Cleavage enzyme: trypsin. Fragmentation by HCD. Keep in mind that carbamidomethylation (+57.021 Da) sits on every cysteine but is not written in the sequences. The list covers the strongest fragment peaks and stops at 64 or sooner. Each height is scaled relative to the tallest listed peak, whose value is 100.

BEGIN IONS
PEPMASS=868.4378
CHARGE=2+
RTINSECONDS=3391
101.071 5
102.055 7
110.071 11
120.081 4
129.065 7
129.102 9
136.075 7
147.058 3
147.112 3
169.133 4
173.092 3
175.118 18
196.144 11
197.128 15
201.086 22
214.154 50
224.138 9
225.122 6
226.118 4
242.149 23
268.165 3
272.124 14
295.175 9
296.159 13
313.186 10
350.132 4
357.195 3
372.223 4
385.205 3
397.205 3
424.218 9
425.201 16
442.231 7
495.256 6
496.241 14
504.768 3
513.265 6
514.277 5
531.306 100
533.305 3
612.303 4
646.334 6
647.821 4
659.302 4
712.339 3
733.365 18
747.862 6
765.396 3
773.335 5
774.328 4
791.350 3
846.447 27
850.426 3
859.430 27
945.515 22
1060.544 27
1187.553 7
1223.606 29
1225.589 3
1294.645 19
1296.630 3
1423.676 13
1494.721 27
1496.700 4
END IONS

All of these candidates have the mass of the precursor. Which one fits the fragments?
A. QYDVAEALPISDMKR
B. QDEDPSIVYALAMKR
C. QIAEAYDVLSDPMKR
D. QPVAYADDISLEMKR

It's C: QIAEAYDVLSDPMKR. The b and y ion matches total 2 for A, 1 for B, 20 for C and 2 for D.

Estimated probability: 0.99
Peak labels: {"531.306": "y4+", "214.154": "a2+", "1223.606": "y10+", "846.447": "y7+", "1060.544": "y9+", "1494.721": "y13+", "859.430": "precursor-H2O++", "242.149": "b2+", "201.086": "int. AE", "945.515": "y8+", "1294.645": "y11+", "733.365": "y6+", "175.118": "y1+", "425.201": "b4-NH3+", "496.241": "b5-NH3+", "272.124": "int. AEA", "296.159": "b3-NH3+", "1423.676": "y12+", "313.186": "b3+", "424.218": "b4-H2O+", "224.138": "b2-H2O+", "295.175": "b3-H2O+", "102.055": "imm E", "1187.553": "b11-H2O+", "442.231": "b4+", "136.075": "imm Y", "495.256": "b5-H2O+", "747.862": "y13++", "646.334": "y5+", "225.122": "b2-NH3+", "513.265": "b5+", "101.071": "a1+", "773.335": "b7-H2O+", "514.277": "y4-NH3+", "612.303": "y10++", "647.821": "y11++", "350.132": "int. AYD", "659.302": "b6-NH3+", "774.328": "b7-NH3+", "791.350": "b7+", "385.205": "int. IAEA", "173.092": "int. AE-CO", "357.195": "int. PMK", "712.339": "y12++"}